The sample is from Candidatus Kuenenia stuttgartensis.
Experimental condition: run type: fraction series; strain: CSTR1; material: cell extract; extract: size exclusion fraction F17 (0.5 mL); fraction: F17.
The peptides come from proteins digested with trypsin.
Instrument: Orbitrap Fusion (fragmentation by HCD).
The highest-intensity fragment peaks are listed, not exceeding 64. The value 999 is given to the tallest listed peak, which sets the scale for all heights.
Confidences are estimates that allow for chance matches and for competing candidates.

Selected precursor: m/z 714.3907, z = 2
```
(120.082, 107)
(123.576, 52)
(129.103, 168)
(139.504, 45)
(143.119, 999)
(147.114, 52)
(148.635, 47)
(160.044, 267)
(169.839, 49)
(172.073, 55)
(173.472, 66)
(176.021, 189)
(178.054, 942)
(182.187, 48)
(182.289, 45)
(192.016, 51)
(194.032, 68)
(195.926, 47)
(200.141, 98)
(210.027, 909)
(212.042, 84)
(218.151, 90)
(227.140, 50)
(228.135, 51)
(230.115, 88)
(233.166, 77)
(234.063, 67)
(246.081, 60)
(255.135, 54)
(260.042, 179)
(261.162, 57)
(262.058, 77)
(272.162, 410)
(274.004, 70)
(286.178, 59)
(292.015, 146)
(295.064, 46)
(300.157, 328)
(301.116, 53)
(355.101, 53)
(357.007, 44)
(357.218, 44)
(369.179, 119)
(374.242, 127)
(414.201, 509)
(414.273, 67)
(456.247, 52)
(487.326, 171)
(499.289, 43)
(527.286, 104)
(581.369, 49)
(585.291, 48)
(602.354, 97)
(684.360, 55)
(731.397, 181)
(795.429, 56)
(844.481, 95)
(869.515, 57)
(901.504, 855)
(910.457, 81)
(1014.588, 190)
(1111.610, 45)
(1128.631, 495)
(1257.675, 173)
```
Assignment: [Carbamidomethyl]-LENIGIEDLGVAK
Match confidence: medium, 80%
Runners-up: nothing close
Measured neutral mass: 1426.767 Da
Ion assignments: 143.119 a1 | 901.504 y9 | 414.201 b3 | 1128.631 y11 | 272.162 a2 | 300.157 b2 | 1014.588 y10 | 731.397 y7 | 1257.675 y12 | 487.326 y5 | 129.103 y1-H2O | 374.242 y4 | 527.286 b4 | 200.141 y2-H2O | 602.354 y6 | 844.481 y8 | 218.151 y2 | 147.114 y1 | 228.135 int(NI) | 1111.610 y11-NH3 | 357.218 y4-NH3 | 499.289 y10-NH3(2+)